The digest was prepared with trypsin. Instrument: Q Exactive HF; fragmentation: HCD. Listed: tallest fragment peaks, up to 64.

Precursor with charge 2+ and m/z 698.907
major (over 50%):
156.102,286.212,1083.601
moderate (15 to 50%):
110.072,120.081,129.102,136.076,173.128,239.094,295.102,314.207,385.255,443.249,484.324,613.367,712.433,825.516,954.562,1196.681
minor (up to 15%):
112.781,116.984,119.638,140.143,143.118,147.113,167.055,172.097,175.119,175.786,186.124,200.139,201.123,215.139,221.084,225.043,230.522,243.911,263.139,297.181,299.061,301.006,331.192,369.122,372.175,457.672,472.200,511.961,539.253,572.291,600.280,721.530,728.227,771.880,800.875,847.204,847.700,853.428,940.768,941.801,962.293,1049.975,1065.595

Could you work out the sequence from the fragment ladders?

The 2+ precursor at m/z 698.907 corresponds to a neutral mass of 1395.799 Da.

Beginning at water plus a proton (19.018), read the y ions from the C-terminus:
y1 175.119: +156.101 = R
y3 385.255: +210.136 = possibly L/I + P
y4 484.324: +99.069 = V
y5 613.367: +129.043 = E
y6 712.433: +99.066 = V
y7 825.516: +113.083 = L/I
y8 954.562: +129.046 = E
y9 1083.601: +129.039 = E
y10 1196.681: +113.080 = L/I
Difference between MH+ and the last y ion: 200.13 = possibly L/I + S, or T + V

b series | from N-terminus | start H+ (1.007):
b(n) 314.207: +313.200 = unidentified residues
b(n) 443.249: +129.042 = E
b(n) 572.291: +129.042 = E

From these steps alone: <200.13>LEELVEV<210.136>R. Read L as L or I.

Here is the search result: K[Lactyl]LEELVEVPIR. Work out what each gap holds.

200.13: K[Lactyl], 200.116 by calculation
210.136: PI, 210.137 by calculation
Total: 1395.797 Da calculated, 1395.799 Da from the precursor.

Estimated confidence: fairly confident
Annotation: 1083.601 y9, 286.212 a2, 954.562 y8, 314.207 b2, 712.433 y6, 385.255 y3, 173.128 a1, 825.516 y7, 443.249 b3, 613.367 y5, 484.324 y4, 1196.681 y10, 175.119 y1, 572.291 b4, 1065.595 y9-H2O, 297.181 b2-NH3, 372.175 internal LEE